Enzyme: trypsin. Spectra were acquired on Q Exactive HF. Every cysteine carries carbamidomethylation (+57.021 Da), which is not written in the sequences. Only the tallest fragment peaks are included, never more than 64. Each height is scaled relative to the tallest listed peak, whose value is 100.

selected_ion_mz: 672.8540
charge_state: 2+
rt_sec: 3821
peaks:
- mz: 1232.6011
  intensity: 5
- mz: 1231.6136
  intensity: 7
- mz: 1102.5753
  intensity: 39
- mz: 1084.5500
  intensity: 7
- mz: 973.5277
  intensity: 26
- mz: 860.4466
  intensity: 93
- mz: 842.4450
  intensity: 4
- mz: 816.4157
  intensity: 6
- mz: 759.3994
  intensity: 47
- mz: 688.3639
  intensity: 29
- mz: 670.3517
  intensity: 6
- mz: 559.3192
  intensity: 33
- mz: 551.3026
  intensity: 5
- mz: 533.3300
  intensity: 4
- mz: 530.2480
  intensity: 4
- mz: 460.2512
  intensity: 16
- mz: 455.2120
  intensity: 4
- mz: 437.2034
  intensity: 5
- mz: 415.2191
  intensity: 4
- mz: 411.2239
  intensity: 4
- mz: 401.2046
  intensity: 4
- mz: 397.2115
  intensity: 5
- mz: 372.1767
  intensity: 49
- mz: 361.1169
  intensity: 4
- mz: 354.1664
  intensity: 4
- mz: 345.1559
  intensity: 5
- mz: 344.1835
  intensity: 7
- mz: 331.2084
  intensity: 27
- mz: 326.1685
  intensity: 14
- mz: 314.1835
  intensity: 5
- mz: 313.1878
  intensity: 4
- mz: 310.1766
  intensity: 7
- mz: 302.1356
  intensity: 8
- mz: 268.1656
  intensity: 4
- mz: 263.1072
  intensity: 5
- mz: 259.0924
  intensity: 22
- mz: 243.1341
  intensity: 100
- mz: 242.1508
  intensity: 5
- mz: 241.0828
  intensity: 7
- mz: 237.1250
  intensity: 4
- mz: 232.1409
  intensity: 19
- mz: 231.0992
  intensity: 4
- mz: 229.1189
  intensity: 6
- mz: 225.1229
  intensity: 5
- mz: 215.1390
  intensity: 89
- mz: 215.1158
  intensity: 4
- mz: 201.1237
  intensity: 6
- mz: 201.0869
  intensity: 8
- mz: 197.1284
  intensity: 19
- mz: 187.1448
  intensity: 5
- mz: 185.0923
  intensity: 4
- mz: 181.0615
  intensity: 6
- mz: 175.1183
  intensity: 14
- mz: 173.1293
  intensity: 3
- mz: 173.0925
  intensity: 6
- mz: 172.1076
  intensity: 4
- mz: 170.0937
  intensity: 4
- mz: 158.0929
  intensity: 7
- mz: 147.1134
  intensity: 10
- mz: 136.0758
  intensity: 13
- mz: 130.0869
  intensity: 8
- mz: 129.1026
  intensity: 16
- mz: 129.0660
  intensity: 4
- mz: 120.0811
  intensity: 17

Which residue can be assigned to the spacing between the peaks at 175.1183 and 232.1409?
Observed difference: 57.0226. Matching residue: glycine (G). Residue mass: 57.0215.

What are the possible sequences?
{"IEEITAEVEVGR": "99%"}

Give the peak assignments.
y1 175.1183 | y2 232.1409 | y3 331.2084 | y4 460.2512 | y5 559.3192 | y6 688.3639 | y7 759.3994 | y8 860.4466 | y9 973.5277 | y10 1102.5753 | y11 1231.6136 | b2 243.1341 | b3 372.1767 | y1-NH3 158.0929 | y2-NH3 215.1158 | y3-NH3 314.1835 | y6-H2O 670.3517 | b2-H2O 225.1229 | b3-H2O 354.1664 | a2 215.1390 | a3 344.1835 | internal TA 173.0925 | internal AE 201.0869 | internal EV-CO 201.1237 | internal EV 229.1189 | internal EE-CO 231.0992 | internal EE-H2O 241.0828 | internal EE 259.0924 | internal TAE 302.1356 | internal TAEV 401.2046 | internal EITA 415.2191

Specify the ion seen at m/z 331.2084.
m/z 331.2084 is assigned as y3, that is, the last 3 residues (VGR), charge 1+.

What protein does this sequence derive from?
Polyribonucleotide nucleotidyltransferase (pnp, B4F2C3, Proteus mirabilis), residues 612 to 623.

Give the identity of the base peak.
What appears at m/z 243.1341 is b2, namely the first 2 residues (IE), charge 1+.